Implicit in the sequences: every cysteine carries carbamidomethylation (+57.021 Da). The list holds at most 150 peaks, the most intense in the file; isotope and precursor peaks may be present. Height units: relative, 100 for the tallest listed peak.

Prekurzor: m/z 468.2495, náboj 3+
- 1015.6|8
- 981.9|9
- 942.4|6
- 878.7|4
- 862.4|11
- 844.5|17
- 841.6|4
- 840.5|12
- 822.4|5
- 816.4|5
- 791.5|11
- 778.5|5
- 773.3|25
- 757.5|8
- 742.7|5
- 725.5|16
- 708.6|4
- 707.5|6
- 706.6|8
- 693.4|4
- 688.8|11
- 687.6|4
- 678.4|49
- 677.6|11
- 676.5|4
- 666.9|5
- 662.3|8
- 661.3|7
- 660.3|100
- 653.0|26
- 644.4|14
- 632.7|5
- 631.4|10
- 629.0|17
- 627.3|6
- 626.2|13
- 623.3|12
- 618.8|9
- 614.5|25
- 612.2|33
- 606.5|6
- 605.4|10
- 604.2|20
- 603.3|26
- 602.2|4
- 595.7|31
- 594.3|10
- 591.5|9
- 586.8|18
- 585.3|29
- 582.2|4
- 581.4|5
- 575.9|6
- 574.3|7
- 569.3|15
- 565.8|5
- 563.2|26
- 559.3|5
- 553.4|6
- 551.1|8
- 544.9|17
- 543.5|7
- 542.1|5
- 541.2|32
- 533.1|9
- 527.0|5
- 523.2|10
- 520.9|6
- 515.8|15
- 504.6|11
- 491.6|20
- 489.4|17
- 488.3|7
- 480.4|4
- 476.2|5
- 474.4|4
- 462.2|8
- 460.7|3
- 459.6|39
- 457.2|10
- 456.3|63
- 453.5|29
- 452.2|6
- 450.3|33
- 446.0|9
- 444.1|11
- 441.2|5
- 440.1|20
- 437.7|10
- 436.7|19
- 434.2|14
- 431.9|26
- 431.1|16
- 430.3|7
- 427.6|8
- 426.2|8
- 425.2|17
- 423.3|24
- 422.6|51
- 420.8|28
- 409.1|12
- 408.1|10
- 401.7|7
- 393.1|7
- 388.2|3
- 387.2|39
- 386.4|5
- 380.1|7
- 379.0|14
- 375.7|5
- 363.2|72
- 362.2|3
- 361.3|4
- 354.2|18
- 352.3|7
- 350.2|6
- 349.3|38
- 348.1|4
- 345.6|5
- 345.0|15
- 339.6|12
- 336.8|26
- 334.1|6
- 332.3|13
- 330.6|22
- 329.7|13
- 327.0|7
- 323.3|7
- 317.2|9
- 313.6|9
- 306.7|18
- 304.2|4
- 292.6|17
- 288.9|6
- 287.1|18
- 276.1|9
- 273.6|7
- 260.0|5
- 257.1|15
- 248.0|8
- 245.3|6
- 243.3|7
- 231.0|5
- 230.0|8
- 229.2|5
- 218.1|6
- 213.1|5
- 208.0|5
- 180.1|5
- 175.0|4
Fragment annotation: 175.0 is y1; 276.1 is y2; 563.2 is y4; 678.4 is y5; 791.5 is y6; 862.4 is y7; 431.9 is y7++; 345.0 is b3; 541.2 is b5; 612.2 is b6; 306.7 is b6++; 725.5 is b7; 363.2 is b7++; 840.5 is b8; 420.8 is b8++; 425.2 is b4-NH3; 523.2 is b5-H2O; 317.2 is a3; 594.3 is y10++ or b6-H2O; 542.1 is b5 M+1; 841.6 is b8 M+1
Possible identities: {"SKEPVALDTWTR": "99%"}
PTMs: none | Chemical formula: C62H99N17O20 | Mass error: +1.0 ppm | Share of listed intensity explained: 21% | Measured neutral mass: 1401.727 Da | Stretches of unproven order: S1-E3, P4-V5, T9-W10

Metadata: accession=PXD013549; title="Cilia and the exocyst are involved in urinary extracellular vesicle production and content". The origin of the sample is Canis lupus familiaris. Recorded for this sample: strain: MDCK; material: extracellular vesicles from conditioned medium; medium: MEM with 5% exosome-depleted FBS; extract: ultracentrifugation pellet, tryptic digest. Digestion protease: trypsin. Analysis was carried out on LTQ Orbitrap Elite. MS2 resolution: low (0.5 m/z tolerance).